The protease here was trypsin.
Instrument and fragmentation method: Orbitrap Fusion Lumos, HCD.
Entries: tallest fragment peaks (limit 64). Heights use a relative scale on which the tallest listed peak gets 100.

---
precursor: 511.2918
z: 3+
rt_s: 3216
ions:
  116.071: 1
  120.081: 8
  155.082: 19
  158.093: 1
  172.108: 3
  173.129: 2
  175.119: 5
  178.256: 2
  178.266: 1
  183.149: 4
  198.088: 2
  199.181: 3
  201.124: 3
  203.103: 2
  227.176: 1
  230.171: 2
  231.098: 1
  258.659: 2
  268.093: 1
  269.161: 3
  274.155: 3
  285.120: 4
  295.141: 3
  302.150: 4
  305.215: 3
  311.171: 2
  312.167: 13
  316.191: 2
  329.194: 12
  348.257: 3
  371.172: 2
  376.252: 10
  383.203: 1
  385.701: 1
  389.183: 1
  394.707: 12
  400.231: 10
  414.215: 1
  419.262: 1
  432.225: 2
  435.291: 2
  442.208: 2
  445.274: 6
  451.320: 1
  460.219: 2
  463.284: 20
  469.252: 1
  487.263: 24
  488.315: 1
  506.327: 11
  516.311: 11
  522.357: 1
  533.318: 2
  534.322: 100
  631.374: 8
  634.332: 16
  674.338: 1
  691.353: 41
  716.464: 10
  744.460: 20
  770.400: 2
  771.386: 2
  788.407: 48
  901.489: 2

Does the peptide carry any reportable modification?
Yes. Reportable: a TMTpro tag on the N-terminus.

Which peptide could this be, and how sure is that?
(tmtpro)-ASAPLPGFSAPGR
Conf.: very high, 99%

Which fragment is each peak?
immonium F (120.081) | internal-PG (155.082) | y(1)-17 (158.093) | y(1) (175.119) | internal-PGF (302.150) | tag ion (305.215) | y(3)-17 (312.167) | y(3) (329.194) | a(1) (348.257) | b(1) (376.252) | y(4)-17 (383.203) | y(8)-18^2+ (385.701) | internal-PGFS (389.183) | y(8)^2+ (394.707) | y(4) (400.231) | a(2) (435.291) | b(2)-18 (445.274) | internal-PGFSA (460.219) | b(2) (463.284) | y(5)-18 (469.252) | y(5) (487.263) | a(3) (506.327) | b(3)-18 (516.311) | b(3) (534.322) | b(4) (631.374) | y(6) (634.332) | y(7) (691.353) | a(5) (716.464) | b(5) (744.460) | y(8)-18 (770.400) | y(8)-17 (771.386) | y(8) (788.407) | y(9) (901.489)

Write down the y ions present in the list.
y1, y3, y4, y5, y6, y7, y8 and y9.

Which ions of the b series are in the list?
b1, b2, b3, b4 and b5.

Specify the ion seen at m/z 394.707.
The ion observed at m/z 394.707 is y(8)^2+. It represents the last 8 residues (PGFSAPGR), charge 2+.

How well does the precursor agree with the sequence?
Theory gives m/z 511.2899; the error is then +3.7 ppm.